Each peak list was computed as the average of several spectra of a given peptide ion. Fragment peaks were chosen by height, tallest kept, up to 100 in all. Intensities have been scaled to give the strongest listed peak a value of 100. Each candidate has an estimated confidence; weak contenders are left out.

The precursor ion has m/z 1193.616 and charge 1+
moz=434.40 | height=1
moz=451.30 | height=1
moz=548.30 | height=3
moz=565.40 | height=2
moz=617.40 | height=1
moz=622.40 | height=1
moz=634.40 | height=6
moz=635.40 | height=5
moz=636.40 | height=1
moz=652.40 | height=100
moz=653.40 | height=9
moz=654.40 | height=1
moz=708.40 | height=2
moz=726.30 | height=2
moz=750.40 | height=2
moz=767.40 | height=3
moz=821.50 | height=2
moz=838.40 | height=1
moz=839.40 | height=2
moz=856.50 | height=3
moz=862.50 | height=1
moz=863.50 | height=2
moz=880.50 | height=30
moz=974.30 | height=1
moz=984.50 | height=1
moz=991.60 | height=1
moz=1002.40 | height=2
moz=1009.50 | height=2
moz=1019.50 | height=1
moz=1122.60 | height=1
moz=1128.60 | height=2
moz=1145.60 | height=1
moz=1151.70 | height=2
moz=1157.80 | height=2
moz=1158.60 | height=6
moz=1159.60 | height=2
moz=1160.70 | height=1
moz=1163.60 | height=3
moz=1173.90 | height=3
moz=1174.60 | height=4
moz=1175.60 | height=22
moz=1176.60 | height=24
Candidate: ALELDSNLYR
Assignment confidence: 99%
Modifications: none
Elemental formula: C52H84N14O18
Calculated mass: 1192.6088 Da
Intensity explained: 74%
Organism: Rattus norvegicus
Residues the ladder does not order: A1-L2, S6-L8, Y9-R10
Assigned peaks:
* 652.40 = y_5
* 653.40 = y_5 M+1
* 767.40 = y_6
* 856.50 = b_8
* 880.50 = y_7
* 1009.50 = y_8
* 1175.60 = prec-H2O
* 1176.60 = prec-NH3

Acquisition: The sample material stems from Rattus norvegicus. Dissociation method: CID. Low-resolution MS/MS; allow 0.5 m/z on fragment masses.